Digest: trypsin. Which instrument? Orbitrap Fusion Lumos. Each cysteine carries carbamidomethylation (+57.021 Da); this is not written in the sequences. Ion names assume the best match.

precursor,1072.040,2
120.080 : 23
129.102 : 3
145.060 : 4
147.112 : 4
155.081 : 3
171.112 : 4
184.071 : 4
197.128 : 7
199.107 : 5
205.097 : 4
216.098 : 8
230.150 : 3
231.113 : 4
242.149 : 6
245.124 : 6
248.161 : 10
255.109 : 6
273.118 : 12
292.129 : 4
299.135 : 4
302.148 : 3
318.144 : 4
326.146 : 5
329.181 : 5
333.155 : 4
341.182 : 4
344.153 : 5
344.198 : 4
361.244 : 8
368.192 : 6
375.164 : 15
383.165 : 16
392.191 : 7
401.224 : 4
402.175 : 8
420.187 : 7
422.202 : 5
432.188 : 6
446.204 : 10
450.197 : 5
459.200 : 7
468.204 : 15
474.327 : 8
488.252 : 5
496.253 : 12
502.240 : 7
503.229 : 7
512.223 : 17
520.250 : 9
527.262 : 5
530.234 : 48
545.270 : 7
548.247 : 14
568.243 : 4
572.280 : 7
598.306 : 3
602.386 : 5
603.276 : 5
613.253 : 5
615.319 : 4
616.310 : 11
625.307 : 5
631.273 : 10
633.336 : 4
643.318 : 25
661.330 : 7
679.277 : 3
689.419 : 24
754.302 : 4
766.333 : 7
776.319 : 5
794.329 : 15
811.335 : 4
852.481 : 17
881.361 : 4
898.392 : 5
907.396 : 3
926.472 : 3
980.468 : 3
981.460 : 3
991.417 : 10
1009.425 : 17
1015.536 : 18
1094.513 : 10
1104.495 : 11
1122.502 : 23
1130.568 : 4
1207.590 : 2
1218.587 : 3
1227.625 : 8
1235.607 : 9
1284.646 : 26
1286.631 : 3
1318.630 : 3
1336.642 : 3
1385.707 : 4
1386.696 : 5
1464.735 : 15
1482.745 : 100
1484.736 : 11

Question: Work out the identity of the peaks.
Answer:
147.112  y1 +K
248.161  y2 +T
361.244  y3 +L
474.327  y4 +L
602.386  y5 +Q
689.419  y6 +S
852.481  y7 +Y
1015.536  y8 +Y
1130.568  y9 +D
1227.625  y10 +P
1284.646  y11 +G
1482.745  y13 +PT
333.155  b4
420.187  b5 +S
548.247  b7 +GA
661.330  b8 +L
129.102  y1-H2O
230.150  y2-H2O
1464.735  y13-H2O
402.175  b5-H2O
459.200  b6-H2O
530.234  b7-H2O
643.318  b8-H2O
392.191  a5
520.250  a7
633.336  a8
145.060  internal GS
155.081  internal GP
171.112  internal PT-CO
199.107  internal PT
205.097  internal FG
216.098  internal SQ
242.149  internal QL
273.118  internal GSGA
292.129  internal FGS
329.181  internal SQL
468.204  internal PTGPD
631.273  internal PTGPDY
754.302  internal PDYYSQ
120.080  imm. F

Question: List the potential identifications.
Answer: GAFGSGALPTGPDYYSQLLTK (confidence 0.99)

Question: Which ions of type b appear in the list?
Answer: b4, b5, b7 and b8.

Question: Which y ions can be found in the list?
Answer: y1, y2, y3, y4, y5, y6, y7, y8, y9, y10, y11 and y13.

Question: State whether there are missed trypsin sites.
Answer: No missed sites.